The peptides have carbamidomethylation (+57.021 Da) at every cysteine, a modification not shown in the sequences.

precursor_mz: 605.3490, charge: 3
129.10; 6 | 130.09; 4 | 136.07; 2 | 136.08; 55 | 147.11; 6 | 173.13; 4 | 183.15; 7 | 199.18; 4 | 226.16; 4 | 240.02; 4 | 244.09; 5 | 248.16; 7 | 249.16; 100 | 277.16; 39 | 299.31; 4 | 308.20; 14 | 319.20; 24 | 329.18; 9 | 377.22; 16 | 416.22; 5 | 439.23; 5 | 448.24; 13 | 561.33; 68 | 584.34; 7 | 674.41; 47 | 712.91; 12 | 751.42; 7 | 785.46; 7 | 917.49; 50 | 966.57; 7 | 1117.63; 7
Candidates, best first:
1. YILPPLSLNEILEATK [99%]
Formula: C85H140N18O25
Calculated mass: 1813.0237 Da
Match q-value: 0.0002
Order not fixed by the main ion series: Y1-I2, S7-L8, N9-E10
Peak annotations: {"y1-H2O": 129.10, "y1-NH3": 130.09, "immonium Y": 136.08, "y1": 147.11, "int NE": 244.09, "y2": 248.16, "a2": 249.16, "b2": 277.16, "int LPP": 308.20, "y3": 319.20, "y4": 448.24, "y5": 561.33, "b5": 584.34, "y6": 674.41, "y13^2": 712.91, "y8": 917.49, "y10": 1117.63}

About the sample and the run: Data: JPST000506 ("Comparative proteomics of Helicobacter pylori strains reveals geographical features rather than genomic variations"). Sample conditions: organism: Helicobacter pylori. Protein digestion was performed with trypsin.